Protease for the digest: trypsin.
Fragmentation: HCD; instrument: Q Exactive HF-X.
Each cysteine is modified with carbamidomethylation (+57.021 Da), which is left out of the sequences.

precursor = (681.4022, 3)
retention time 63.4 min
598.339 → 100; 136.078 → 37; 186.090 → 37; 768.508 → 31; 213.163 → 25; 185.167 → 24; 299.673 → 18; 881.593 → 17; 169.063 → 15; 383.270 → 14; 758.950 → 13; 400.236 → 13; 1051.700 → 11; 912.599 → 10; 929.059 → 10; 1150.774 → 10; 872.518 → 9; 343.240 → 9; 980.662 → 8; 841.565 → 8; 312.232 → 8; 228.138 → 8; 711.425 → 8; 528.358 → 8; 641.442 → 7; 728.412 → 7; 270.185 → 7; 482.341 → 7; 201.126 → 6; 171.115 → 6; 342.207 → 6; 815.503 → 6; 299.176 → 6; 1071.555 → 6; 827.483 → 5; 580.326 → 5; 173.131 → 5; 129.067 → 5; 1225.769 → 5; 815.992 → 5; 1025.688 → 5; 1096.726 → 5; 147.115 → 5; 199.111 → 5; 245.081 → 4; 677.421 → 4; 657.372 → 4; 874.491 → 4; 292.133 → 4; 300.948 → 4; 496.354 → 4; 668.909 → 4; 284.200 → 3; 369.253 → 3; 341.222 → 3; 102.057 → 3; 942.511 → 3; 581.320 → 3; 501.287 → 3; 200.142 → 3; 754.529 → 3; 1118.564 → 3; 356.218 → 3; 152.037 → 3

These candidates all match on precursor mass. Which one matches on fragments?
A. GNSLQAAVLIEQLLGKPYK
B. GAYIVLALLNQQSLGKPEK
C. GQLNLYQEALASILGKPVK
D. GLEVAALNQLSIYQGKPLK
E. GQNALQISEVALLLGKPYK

C fits best.

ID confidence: 0.99
Matched peaks: imm(E) 102.057 | imm(Y) 136.078 | y_1 147.115 | b_2-NH3 169.063 | b_2 186.090 | int(ILG) 284.200 | b_3 299.176 | int(LNL) 341.222 | y_3 343.240 | y_7-NH3++ 369.253 | y_5 528.358 | y_6 641.442 | y_13-NH3++ 668.909 | y_13++ 677.421 | y_7 754.529 | y_14++ 758.950 | y_8 841.565 | y_16++ 872.518 | y_9 912.599 | y_17++ 929.059 | y_10 1025.688 | y_11 1096.726 | y_12 1225.769
Probable co-eluting peptide: VIVAVLPAAVIGLK [z=2] - b_2 213.163 | b_3 312.232 | b_4 383.270 | b_5 482.341 | y_8 768.508 | y_9 881.593 | y_10 980.662 | y_11 1051.700 | y_12 1150.774